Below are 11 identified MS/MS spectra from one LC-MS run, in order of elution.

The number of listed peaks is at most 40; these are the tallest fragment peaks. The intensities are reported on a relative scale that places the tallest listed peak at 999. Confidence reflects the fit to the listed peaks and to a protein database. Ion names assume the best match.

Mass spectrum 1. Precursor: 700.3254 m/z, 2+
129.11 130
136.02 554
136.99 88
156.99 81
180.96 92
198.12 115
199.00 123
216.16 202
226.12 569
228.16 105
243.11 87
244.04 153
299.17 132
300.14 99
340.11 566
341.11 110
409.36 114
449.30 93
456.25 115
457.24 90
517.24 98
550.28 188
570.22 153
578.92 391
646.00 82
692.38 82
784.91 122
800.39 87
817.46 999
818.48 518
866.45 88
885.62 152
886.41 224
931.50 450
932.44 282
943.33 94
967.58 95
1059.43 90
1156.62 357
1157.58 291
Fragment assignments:
ion	m/z
y4	550.28
y7	817.46
y7^2	409.36
y8	931.50
y9	1059.43
y10	1156.62
y10^2	578.92
b2	244.04
y7-17	800.39
b2-18	226.12
a2	216.16
y7 isotope	818.48
y8 isotope	932.44
y10 isotope	1157.58
Call: NEPQNPGINC(+57.02)TR
Estimated confidence: 0.90
Protein: Ras-related protein Rab-5A (RAB5A, Q06AU6)
Species: Sus scrofa

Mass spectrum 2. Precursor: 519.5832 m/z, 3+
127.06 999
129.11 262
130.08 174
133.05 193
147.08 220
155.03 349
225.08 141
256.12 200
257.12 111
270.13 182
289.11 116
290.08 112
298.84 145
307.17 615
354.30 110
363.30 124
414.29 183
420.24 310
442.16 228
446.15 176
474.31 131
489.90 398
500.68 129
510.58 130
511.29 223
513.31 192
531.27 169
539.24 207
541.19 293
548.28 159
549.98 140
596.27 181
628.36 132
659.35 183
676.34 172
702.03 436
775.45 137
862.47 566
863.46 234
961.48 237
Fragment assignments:
ion	m/z
y1	147.08
y2	307.17
y3	420.24
y4	548.28
y5	676.34
y6	775.45
y7	862.47
y8	961.48
y9^2	549.98
y12^2	702.03
y13^3	500.68
b2	155.03
b6	596.27
b6^2	298.84
y1-18	129.11
y2-18	289.11
y4-17	531.27
y5-17	659.35
a2	127.06
y7 isotope	863.46
Call: GPGC(+57.02)SHVSVQQLC(+57.02)K
Estimated confidence: 0.99
Protein: Cysteine rich secretory protein 1 (CRISP1, A0A8D0S0L0)
Species: Sus scrofa

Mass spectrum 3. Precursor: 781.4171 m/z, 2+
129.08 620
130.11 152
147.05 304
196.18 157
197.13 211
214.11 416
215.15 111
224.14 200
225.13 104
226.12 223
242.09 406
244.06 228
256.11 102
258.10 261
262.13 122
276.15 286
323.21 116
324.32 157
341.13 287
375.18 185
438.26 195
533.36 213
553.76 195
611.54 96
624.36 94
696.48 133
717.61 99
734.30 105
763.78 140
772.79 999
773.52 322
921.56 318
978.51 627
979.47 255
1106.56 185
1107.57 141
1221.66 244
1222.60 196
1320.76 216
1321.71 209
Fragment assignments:
ion	m/z
y1	147.05
y2	276.15
y3	375.18
y5	533.36
y6	696.48
y8	921.56
y9	978.51
y10	1106.56
y10^2	553.76
y11	1221.66
y11^2	611.54
y12	1320.76
y13^2	717.61
b2	242.09
b3	341.13
y1-18	129.08
y2-18	258.10
b2-18	224.14
b3-18	323.21
b3-17	324.32
b4-18	438.26
b6-17	624.36
a2	214.11
precursor-18^2	772.79
y9 isotope	979.47
y10 isotope	1107.57
y11 isotope	1222.60
y12 isotope	1321.71
Call: QLVDKGPQYGTVEK
Estimated confidence: 0.99

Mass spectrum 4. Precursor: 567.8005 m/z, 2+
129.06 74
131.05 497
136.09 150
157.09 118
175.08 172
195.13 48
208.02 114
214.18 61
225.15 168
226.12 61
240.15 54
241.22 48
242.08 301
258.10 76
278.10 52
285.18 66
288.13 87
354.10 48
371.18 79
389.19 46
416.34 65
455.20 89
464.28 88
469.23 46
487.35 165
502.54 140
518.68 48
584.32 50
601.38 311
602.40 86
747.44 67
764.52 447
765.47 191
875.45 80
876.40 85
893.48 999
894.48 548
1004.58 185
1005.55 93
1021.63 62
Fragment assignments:
ion	m/z
y1	175.08
y2	288.13
y3	416.34
y4	487.35
y5	601.38
y6	764.52
y7	893.48
y8	1021.63
b2	242.08
b3	371.18
y1-18	157.09
y4-18	469.23
y5-17	584.32
y6-17	747.44
y7-18	875.45
y7-17	876.40
y8-17	1004.58
b2-17	225.15
b3-17	354.10
a2	214.18
immonium Y	136.09
y5 isotope	602.40
y6 isotope	765.47
y7 isotope	894.48
y8-17 isotope	1005.55
Call: LQEYNAQLR
Estimated confidence: 0.99

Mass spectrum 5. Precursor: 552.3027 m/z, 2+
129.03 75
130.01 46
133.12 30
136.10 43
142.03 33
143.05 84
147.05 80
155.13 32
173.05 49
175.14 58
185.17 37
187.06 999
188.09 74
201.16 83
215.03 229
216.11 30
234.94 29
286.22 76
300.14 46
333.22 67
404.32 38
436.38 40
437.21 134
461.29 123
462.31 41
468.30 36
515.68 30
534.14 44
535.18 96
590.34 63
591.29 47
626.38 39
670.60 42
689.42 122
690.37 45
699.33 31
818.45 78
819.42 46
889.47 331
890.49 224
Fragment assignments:
ion	m/z
y1	147.05
y3	333.22
y4	404.32
y5	461.29
y6	590.34
y7	689.42
y8	818.45
y9	889.47
b2	215.03
b3	286.22
y1-18	129.03
a2	187.06
y5 isotope	462.31
y7 isotope	690.37
y8 isotope	819.42
y9 isotope	890.49
Call: TIAEVEGASVK
Estimated confidence: 0.99

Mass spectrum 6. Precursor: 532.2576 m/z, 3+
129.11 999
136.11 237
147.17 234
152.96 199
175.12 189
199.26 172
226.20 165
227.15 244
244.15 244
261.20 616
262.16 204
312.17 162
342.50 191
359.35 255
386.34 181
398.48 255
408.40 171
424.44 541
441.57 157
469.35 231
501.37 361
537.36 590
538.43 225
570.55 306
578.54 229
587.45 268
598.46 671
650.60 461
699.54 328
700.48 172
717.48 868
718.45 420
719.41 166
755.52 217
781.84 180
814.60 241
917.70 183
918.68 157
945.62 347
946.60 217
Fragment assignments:
ion	m/z
y1	147.17
y2	261.20
y3	424.44
y4	537.36
y5	650.60
y6	781.84
b6	717.48
b6^2	359.35
b7	814.60
b8	945.62
b2-18	199.26
immonium Y	136.11
y4 isotope	538.43
b6 isotope	718.45
b8 isotope	946.60
Call: SEDRNDPMLLYNK
Estimated confidence: 0.99

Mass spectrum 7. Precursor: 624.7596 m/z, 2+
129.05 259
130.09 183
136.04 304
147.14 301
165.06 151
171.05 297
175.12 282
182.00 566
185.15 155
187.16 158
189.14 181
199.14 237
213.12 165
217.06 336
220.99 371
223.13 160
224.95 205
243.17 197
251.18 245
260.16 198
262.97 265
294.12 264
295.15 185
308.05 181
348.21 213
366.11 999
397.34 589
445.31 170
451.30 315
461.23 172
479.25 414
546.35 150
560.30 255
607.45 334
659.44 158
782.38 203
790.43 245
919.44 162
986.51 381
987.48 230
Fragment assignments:
ion	m/z
y1	147.14
y2	294.12
y6	782.38
y8	986.51
b2	262.97
y1-18	129.05
y8 isotope	987.48
Call: DM(+15.99)GFTEEEFK
Estimated confidence: 0.90
Protein: Adenosine deaminase (ADA, A0A0B8RW47)
Species: Sus scrofa

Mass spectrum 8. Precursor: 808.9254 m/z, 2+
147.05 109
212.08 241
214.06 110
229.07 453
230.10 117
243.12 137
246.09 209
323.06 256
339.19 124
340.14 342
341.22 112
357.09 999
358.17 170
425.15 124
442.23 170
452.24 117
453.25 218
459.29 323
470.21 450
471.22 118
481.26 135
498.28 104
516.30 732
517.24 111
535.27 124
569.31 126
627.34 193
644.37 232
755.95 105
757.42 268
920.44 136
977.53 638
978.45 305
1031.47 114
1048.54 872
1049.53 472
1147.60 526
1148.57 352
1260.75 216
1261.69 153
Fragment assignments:
ion	m/z
y1	147.05
y4	459.29
y5	516.30
y6	644.37
y7	757.42
y8	920.44
y9	977.53
y10	1048.54
y11	1147.60
y12	1260.75
b2	229.07
b3	357.09
b4	470.21
b5	569.31
y5-18	498.28
y6-17	627.34
y10-17	1031.47
b2-17	212.08
b3-18	339.19
b3-17	340.14
b4-18	452.24
b4-17	453.25
a4 or y4-17	442.23
b3 isotope	358.17
b4 isotope	471.22
y5 isotope	517.24
y9 isotope	978.45
y10 isotope	1049.53
y11 isotope	1148.57
y12 isotope	1261.69
Call: NNQLVAGYLQGPNTK
Estimated confidence: 0.99

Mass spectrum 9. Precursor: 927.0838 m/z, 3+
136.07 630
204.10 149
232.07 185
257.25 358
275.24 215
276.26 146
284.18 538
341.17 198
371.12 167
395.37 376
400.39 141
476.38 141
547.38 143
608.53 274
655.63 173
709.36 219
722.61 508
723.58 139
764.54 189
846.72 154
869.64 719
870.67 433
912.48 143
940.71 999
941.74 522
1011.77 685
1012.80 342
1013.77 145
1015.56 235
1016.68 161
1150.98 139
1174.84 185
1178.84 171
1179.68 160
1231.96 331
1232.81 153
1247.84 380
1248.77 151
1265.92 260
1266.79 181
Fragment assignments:
ion	m/z
y3	395.37
y5	608.53
y6	722.61
y7	869.64
y8	940.71
y9	1011.77
y10	1174.84
y11	1231.96
b6	655.63
b8^2	400.39
b10	1015.56
b11	1178.84
y4-18	476.38
b12-18	1247.84
b12 or b24-18^2	1265.92
immonium Y	136.07
y6 isotope	723.58
y7 isotope	870.67
y8 isotope	941.74
y9 isotope	1012.80
b10 isotope	1016.68
b11 isotope	1179.68
y11 isotope	1232.81
b12-18 isotope	1248.77
Call: LSTEHSSGSEYSPADGYAAFNNVYGR
Estimated confidence: 0.99

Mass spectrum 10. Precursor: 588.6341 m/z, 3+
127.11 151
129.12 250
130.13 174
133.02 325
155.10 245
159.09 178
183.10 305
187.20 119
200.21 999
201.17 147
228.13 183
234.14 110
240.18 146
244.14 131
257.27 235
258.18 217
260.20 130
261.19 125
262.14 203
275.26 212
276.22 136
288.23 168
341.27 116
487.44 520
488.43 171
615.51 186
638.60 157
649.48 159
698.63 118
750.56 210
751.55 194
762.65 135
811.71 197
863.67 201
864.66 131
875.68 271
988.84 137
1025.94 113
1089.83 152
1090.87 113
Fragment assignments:
ion	m/z
y2	275.26
y4	487.44
y5	615.51
y6	762.65
y7	875.68
y8	988.84
y9	1089.83
y10^2	638.60
b2	228.13
y2-18	257.27
a2	200.21
immonium W	159.09
y4 isotope	488.43
y9 isotope	1090.87
Call: NLC(+57.02)TWTILM(+15.99)KPDQK
Estimated confidence: 0.99

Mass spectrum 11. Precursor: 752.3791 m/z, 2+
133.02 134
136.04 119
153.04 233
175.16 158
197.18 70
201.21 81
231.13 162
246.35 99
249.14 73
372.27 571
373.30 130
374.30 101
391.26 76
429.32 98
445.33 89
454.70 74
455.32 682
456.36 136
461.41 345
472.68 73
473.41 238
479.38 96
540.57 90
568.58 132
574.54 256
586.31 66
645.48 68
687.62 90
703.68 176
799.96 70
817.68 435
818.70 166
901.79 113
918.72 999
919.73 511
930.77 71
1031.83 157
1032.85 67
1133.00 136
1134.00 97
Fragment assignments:
ion	m/z
y1	175.16
y2	246.35
y4	461.41
y5	574.54
y6	703.68
y7	817.68
y8	918.72
y9	1031.83
y10	1133.00
b3	372.27
b4	473.41
b5	586.31
b6	687.62
b8	930.77
b4-18	455.32
b5-18	568.58
a2	197.18
a4	445.33
b3 isotope	373.30
y7 isotope	818.70
y8 isotope	919.73
y9 isotope	1032.85
y10 isotope	1134.00
Call: (-17.03)-QLM(+15.99)TLTNELSQAR
Estimated confidence: 0.99

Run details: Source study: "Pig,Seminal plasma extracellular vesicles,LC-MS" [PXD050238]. Sample: Sus scrofa domesticus. Recorded for this sample: strain: Yorkshire; material: seminal plasma extracellular vesicles; extract: ultracentrifugation-isolated vesicles, urea lysis, FASP trypsin digest. For digestion, trypsin was used. Fragmentation was carried out by HCD, with Orbitrap Fusion as the instrument. Low-resolution MS/MS; allow 0.5 m/z on fragment masses.